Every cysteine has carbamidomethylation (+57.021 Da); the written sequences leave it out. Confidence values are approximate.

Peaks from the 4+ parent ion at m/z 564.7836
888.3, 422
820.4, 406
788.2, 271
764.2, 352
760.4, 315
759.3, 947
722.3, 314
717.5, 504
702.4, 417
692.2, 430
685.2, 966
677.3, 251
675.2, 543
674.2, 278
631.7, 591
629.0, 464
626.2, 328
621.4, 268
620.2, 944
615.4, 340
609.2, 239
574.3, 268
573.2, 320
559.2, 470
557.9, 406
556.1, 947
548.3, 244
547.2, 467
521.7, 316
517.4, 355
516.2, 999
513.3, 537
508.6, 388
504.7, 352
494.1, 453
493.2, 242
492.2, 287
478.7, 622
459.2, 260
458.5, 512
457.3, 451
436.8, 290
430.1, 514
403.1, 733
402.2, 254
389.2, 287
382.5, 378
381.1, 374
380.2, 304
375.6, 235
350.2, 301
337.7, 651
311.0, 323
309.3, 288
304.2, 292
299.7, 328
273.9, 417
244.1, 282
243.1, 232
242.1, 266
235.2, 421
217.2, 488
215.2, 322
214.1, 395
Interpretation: IVHYLMDQSEGYSIYGRPK
Confidence: 0.99
Formula: C102H154N26O30S; Calculated mass: 2255.1045 Da; Precursor mass error: +0.4 ppm; Intensity explained: 16%; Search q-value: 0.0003; Taxon: Bacillus subtilis
Identified fragments:
ion	m/z
y2	244.1
b3	350.2
b7(2+)	436.8
y4	457.3
b4	513.3
y5	620.2
y5+i	621.4
b5	626.2
y11(2+)	629.0
y7	820.4

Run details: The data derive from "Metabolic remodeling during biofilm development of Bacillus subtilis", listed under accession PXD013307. The specimen is from Bacillus subtilis subsp. subtilis NCIB 3610 = ATCC 6051 = DSM 10. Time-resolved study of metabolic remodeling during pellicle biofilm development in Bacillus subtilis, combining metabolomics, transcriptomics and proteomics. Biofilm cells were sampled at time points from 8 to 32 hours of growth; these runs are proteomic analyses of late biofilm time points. Recorded for this sample: strain: NCIB 3610; material: pellicle biofilm cells; time: 28 h. Protease for the digest: trypsin. Note that fragmentation was by HCD. Expect fragment mass errors of up to 0.5 m/z.